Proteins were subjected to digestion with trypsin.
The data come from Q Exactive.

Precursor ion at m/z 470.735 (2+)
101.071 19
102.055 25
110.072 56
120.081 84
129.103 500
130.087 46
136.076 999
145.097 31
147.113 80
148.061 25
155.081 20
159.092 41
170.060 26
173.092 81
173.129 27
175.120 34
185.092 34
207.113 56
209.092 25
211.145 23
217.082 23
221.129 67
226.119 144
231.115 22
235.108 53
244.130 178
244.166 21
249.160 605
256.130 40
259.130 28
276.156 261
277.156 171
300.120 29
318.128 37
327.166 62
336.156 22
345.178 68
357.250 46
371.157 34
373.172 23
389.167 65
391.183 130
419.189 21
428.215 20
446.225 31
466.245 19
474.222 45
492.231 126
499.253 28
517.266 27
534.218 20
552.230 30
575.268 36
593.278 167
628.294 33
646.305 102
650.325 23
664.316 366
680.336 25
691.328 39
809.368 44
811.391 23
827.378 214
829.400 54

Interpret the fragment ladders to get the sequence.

From precursor m/z 470.735 and charge 2+, the neutral mass comes to 939.455 Da.

y series, reading in from the C-terminus, initial value water plus a proton (19.018):
y1 148.061: +129.043 = E
y2 276.156: +128.095 = K
y3 391.183: +115.027 = D
y4 492.231: +101.048 = T
y5 593.278: +101.047 = T
y6 664.316: +71.038 = A
y7 827.378: +163.062 = Y
What is left from the last y ion to MH+: 113.08 = L/I

Assigned peptide IYATTDKE, theoretical mass 939.455 Da. The steps do not tell L from I, so the letters chosen there are not shown by the ladders.

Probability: 0.99
Fragment ions:
immonium E 102.06
immonium Y 136.08
internal AT-CO 145.10
y1 148.06
internal AT-H2O 155.08
internal AT 173.09
internal YA-CO 207.11
internal TD 217.08
internal YA 235.11
internal DK 244.13
a2 249.16
y2-NH3 259.13
y2 276.16
b2 277.16
internal TTD-H2O 300.12
internal TTD 318.13
internal TDK-H2O 327.17
internal YAT 336.16
internal TDK 345.18
y3-H2O 373.17
internal ATTD 389.17
y3 391.18
internal TTDK 446.23
y4-H2O 474.22
y4 492.23
y5-H2O 575.27
y5 593.28
y6-H2O 646.31
y6 664.32
y7-H2O 809.37
y7 827.38